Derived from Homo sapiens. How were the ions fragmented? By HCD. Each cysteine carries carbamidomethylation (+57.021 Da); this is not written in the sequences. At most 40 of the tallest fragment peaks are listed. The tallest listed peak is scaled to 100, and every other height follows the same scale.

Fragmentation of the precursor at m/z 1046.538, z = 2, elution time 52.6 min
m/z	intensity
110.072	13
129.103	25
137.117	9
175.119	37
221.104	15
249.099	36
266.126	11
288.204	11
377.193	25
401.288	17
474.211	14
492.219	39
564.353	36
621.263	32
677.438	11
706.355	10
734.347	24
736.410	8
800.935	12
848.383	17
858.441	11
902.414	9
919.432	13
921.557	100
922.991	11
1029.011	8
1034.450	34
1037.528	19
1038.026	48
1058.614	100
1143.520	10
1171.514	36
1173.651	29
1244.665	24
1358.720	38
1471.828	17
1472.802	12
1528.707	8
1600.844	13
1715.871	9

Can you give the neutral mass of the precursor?
Taking the proton mass 1.00728 off the m/z and then multiplying by 2 gives 2091.061 Da.

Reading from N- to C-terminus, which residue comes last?
The residue is arginine (R).

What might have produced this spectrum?
[-17.0265]-QHKDELNADHPFIYIIR (99%)

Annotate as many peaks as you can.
{"imm H": 110.072, "y1": 175.119, "a2": 221.104, "b2": 249.099, "y2": 288.204, "b3": 377.193, "y3": 401.288, "b4-H2O": 474.211, "b4": 492.219, "y4": 564.353, "b5": 621.263, "y5": 677.438, "a6": 706.355, "b6": 734.347, "y12(2+)": 736.410, "y13(2+)": 800.935, "b7": 848.383, "y14(2+)": 858.441, "b8-NH3": 902.414, "b8": 919.432, "y7": 921.557, "b9": 1034.450, "precursor-H2O(2+)": 1037.528, "precursor-NH3(2+)": 1038.026, "y8": 1058.614, "a10": 1143.520, "b10": 1171.514, "y9": 1173.651, "y10": 1244.665, "y11": 1358.720, "y12": 1471.828, "b13": 1528.707, "y13": 1600.844, "y14": 1715.871}

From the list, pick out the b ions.
b2, b3, b4, b5, b6, b7, b8, b9, b10 and b13.

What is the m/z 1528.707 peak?
Assignment for m/z 1528.707: b13, i.e. the first 13 residues (QHKDELNADHPFI), charge 1+.

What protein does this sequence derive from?
Serpin B5 (SERPINB5, P36952), residues 343 to 359.

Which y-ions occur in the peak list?
y1, y2, y3, y4, y5, y7, y8, y9, y10, y11, y12, y13 and y14.